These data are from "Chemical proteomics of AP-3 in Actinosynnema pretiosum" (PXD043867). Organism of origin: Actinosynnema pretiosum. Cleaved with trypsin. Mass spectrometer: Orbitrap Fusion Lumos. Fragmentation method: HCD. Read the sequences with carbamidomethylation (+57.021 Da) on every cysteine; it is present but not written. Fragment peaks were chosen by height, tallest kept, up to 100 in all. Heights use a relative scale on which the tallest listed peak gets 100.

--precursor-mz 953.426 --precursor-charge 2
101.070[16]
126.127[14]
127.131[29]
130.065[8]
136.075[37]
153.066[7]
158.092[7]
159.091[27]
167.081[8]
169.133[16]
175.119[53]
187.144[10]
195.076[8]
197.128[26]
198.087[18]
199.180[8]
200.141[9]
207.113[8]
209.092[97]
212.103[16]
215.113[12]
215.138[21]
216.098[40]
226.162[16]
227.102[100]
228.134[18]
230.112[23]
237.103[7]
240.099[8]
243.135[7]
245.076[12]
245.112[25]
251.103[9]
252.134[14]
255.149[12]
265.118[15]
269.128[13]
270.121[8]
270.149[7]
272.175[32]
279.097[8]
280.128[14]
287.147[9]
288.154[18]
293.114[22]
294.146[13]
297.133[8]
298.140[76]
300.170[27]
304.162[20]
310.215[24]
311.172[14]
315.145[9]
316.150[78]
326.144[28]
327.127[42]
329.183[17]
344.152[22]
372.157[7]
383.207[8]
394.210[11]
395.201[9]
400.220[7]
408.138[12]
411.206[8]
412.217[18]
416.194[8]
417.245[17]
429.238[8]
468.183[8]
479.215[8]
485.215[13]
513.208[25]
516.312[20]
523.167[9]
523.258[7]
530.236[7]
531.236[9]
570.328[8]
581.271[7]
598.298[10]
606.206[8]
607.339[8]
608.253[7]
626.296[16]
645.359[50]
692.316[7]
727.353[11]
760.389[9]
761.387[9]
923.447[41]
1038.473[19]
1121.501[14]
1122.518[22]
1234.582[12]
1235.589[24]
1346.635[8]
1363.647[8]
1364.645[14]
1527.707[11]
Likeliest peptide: [Acetyl]-TTAYELM[Oxidation]DYDEVIER (99%)
Formula: C82H124N18O32S; Theoretical neutral mass: 1904.8350 Da; Matched intensity: 34%; Bonds covered: 12 of 14; Source protein: Aspartyl/glutamyl-tRNA(Asn/Gln) amidotransferase subunit B (gatB, A0AA45L493); Precursor neutral mass: 1904.837 Da; Order not fixed by the main ion series: T1-T2, L6-M7
Explained peaks: 136.075 imm. Y | 158.092 y1-NH3 | 175.119 y1 | 227.102 b2-H2O | 245.112 b2 | 288.154 a3 | 298.140 b3-H2O | 304.162 y2 | 316.150 b3 | 400.220 y3-NH3 | 408.138 int. YDE | 417.245 y3 | 479.215 b4 | 516.312 y4 | 523.167 int. DYDE | 608.253 b5 | 645.359 y5 | 760.389 y6 | 923.447 y7 | 1038.473 y8